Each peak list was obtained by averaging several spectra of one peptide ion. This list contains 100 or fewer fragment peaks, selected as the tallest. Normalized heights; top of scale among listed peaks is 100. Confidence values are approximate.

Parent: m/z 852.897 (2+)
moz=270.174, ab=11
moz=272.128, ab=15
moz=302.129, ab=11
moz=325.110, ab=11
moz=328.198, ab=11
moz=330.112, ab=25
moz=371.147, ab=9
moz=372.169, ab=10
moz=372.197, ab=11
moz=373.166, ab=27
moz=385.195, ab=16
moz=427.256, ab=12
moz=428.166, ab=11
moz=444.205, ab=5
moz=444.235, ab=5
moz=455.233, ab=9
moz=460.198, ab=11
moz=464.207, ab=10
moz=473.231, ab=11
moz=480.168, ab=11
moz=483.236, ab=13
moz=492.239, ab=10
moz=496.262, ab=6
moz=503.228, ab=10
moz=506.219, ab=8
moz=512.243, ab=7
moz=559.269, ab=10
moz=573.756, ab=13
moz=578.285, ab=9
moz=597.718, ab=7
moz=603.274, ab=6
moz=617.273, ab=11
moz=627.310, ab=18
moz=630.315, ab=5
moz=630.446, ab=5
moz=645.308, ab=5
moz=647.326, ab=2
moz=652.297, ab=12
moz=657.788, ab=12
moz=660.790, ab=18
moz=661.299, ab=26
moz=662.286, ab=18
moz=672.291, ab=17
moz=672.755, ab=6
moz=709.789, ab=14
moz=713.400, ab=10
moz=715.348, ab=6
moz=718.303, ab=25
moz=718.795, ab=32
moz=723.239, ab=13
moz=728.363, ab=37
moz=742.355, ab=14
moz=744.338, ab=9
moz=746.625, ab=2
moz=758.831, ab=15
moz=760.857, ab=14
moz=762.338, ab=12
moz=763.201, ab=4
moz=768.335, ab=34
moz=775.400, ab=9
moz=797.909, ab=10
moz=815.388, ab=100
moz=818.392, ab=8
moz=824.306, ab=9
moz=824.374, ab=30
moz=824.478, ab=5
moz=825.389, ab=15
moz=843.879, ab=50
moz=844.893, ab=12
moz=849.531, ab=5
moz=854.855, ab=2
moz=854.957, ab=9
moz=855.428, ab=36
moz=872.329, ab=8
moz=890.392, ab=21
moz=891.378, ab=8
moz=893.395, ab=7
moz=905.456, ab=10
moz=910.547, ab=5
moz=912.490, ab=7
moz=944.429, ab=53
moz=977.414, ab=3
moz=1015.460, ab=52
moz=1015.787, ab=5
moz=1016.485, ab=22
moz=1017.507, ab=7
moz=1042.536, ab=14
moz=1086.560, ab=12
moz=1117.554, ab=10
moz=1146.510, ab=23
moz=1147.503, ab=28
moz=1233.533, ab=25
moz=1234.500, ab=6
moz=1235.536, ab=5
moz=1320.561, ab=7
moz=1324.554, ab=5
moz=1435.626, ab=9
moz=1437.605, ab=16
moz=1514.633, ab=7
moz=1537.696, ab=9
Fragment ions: 270.174 is b3 | 302.129 is internal VDS | 385.195 is b4 | 464.207 is y8-NH3 2+ | 559.269 is b6 | 573.756 is y10 2+ | 617.273 is y11 2+ | 627.310 is y5 | 660.790 is y12 2+ | 661.299 is y12 2+ 13C | 672.291 is b7-H2O | 709.789 is y13-NH3 2+ | 718.303 is y13 2+ | 718.795 is y13 2+ 13C | 728.363 is y6 | 758.831 is y14-H2O 2+ | 815.388 is y7 | 824.374 is y15 2+ | 843.879 is p-H2O 2+ | 890.392 is b9 | 944.429 is y8 | 977.414 is b10 | 1015.460 is y9 | 1146.510 is y10 | 1147.503 is b12-H2O | 1233.533 is y11 | 1320.561 is y12 | 1435.626 is y13
Proposed sequence: GLVDSSMAESTSDLHR - 99%
Formula: C68H113N21O28S | Intensity explained: 48% | Cleavages seen: 10 of 15 | Order not fixed by the main ion series: L2-V3, S12-R16

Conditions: Taxonomy: Zea mays. Fragmentation type: CID.